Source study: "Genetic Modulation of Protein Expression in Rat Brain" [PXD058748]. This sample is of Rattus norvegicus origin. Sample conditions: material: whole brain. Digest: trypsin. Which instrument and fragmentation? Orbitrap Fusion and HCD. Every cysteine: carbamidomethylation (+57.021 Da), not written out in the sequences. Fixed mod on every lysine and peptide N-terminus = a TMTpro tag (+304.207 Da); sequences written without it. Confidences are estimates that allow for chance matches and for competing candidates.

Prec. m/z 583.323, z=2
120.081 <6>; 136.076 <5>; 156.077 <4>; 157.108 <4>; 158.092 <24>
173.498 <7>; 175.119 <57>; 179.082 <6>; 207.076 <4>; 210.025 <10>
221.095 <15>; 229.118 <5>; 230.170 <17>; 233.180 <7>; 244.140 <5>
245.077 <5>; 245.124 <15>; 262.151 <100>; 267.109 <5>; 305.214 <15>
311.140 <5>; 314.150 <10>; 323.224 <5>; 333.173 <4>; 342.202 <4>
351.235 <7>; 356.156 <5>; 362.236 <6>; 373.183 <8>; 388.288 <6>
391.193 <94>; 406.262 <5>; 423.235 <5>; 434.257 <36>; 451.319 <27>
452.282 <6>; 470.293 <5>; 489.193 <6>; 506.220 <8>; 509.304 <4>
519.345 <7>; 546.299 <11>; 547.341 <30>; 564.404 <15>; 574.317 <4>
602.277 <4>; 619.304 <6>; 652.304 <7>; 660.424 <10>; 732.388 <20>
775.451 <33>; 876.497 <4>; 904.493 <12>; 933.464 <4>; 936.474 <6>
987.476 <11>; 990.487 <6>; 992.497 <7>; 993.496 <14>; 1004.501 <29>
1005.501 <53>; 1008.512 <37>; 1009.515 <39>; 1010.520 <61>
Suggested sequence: EILDESR (high, 90%); else ELLDESR (very low, 10%)
The sequence fits with Ile and with Leu.
Molecular formula: C43[13C]7H85N11[15N]2O18
Calculated monoisotopic mass: 1164.6311 Da
Matched intensity: 52%
Cleavages seen: 6 of 6
Order taken from the database: none
Peak assignments, assuming the first: 157.108 is y(1)-H2O+; 158.092 is y(1)-NH3+; 175.119 is y(1)+; 229.118 is internal-LD; 244.140 is y(2)-H2O+; 245.077 is internal-DE; 245.124 is y(2)-NH3+; 262.151 is y(2)+; 305.214 is whole tag; 342.202 is internal-ILD; 373.183 is y(3)-H2O+; 391.193 is y(3)+; 406.262 is a(1)+; 434.257 is b(1)+; 489.193 is y(4)-NH3+; 506.220 is y(4)+; 519.345 is a(2)+; 547.341 is b(2)+; 574.317 is prec-H2O++; 602.277 is y(5)-NH3+; 619.304 is y(5)+; 660.424 is b(3)+; 732.388 is y(6)+; 775.451 is b(4)+; 876.497 is a(5)+; 904.493 is b(5)+